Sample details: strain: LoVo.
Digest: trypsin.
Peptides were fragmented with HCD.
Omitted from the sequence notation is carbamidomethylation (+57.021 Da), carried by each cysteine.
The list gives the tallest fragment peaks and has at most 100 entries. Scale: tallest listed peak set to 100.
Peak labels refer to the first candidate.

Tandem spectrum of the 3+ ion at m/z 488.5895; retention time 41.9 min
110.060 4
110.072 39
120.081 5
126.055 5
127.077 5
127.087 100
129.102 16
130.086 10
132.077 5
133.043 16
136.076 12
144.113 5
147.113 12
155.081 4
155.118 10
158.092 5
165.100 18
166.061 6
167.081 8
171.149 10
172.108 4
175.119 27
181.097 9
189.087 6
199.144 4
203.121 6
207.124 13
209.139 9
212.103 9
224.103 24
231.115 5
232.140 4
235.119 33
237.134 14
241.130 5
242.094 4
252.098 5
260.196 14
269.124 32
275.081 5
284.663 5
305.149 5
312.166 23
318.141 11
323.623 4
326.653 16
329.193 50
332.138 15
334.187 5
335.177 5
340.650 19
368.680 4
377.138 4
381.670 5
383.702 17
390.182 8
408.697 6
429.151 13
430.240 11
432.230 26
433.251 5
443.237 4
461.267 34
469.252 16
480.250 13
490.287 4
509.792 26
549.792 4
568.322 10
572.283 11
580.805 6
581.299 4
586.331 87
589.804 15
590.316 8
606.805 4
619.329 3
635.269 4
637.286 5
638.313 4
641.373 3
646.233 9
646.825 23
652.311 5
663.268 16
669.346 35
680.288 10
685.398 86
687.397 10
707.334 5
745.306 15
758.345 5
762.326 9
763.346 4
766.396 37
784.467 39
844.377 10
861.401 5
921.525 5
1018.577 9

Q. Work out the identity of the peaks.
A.
y1 175.12
y2 232.14
y3 329.19
y3++ 165.10
y4 430.24
y6 586.33
y7 685.40
y8 784.47
y9 921.53
y9++ 461.27
y10 1018.58
y10++ 509.79
y11++ 589.80
y12++ 646.83
b1 172.11
b5 680.29
b5++ 340.65
b6++ 390.18
y1-NH3 158.09
y3-NH3 312.17
y5-H2O 469.25
y6-H2O 568.32
y6-H2O++ 284.66
y11-H2O++ 580.81
y11-NH3++ 581.30
y12-NH3++ 638.31
b2-NH3 269.12
b3-NH3 429.15
b5-NH3 663.27
b5-NH3++ 332.14
b6-NH3 762.33
b6-NH3++ 381.67
b7-NH3 861.40
b8-H2O++ 480.25
a1 144.11
PG-CO internal 127.09
PG internal 155.08
VV-CO internal 171.15
VV internal 199.14
PH-CO internal 207.12
HV-CO internal 209.14
PH internal 235.12
HV internal 237.13
NC internal 275.08
PHV internal 334.19
H immonium 110.07
C(cam) immonium 133.04

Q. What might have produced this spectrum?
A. [Carbamyl]-KNCPHVVVGTPGR
Estimated confidence: 99%
Other candidates: -

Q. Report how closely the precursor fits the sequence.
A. Theoretical m/z = 488.5894, thus error = +0.2 ppm.

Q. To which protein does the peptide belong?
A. ATP-dependent RNA helicase DDX39A (DDX39A, O00148), residues 162 to 174.

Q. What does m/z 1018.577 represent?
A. m/z 1018.577 is due to y10, that is, the last 10 residues (PHVVVGTPGR), charge 1+.